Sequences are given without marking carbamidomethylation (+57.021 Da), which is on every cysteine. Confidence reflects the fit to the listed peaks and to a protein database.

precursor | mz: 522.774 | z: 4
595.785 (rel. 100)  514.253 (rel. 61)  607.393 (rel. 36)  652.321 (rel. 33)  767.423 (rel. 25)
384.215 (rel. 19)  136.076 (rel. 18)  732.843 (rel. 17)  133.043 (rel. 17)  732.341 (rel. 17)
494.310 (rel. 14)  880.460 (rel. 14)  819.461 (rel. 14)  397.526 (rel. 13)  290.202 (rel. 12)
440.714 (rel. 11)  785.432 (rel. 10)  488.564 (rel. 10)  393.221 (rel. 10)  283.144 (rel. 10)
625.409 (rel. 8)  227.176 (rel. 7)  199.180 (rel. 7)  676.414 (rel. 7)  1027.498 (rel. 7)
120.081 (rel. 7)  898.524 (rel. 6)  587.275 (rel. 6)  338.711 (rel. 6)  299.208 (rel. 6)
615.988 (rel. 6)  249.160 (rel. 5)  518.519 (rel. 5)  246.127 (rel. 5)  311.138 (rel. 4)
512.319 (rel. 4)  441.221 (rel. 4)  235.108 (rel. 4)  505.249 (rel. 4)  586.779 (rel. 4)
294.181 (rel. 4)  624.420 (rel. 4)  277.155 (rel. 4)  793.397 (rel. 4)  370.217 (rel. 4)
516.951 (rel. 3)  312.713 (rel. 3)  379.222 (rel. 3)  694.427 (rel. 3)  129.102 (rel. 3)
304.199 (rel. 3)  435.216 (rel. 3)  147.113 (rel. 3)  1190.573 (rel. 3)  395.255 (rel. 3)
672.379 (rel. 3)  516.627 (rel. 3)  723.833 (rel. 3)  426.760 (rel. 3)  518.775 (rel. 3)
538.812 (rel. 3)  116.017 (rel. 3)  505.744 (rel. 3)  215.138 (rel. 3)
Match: ELRLICIYFSNTHFFK
Confidence in the match: 0.99
Mods: only the fixed ones; Calculated mass: 2087.0663 Da; Bonds covered: 10 of 15; Observed mass: 2087.067 Da
Ions assigned:
595.785  y9(2+)
514.253  y8(2+)
607.393  b5-18
652.321  y10(2+)
767.423  b6-18
384.215  b6-18(2+)
136.076  imm. Y
732.843  y11(2+) isotope
133.043  imm. C(cam)
732.341  y11(2+)
494.310  b4-18
397.526  y9(3+)
440.714  y7(2+)
785.432  b6
488.564  y11(3+)
393.221  b6(2+)
283.144  internal-YF-28
625.409  b5
227.176  internal-LI
199.180  internal-LI-28
1027.498  y8
120.081  imm. F
898.524  b7
587.275  y9-17(2+)
615.988  y14(3+)
518.519  prec-17(4+)
311.138  internal-YF
512.319  b4
235.108  internal-FS
505.249  y8-18(2+)
586.779  y9-18(2+)
294.181  y2
277.155  y2-17
793.397  y6
129.102  y1-18
304.199  b5-18(2+)
435.216  y10(3+)
147.113  y1
1190.573  y9
723.833  y11-17(2+)
505.744  y8-17(2+)
215.138  a2

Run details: Conditions of this sample: run type: standard. The fragmentation method was HCD. Source: synthetic peptides.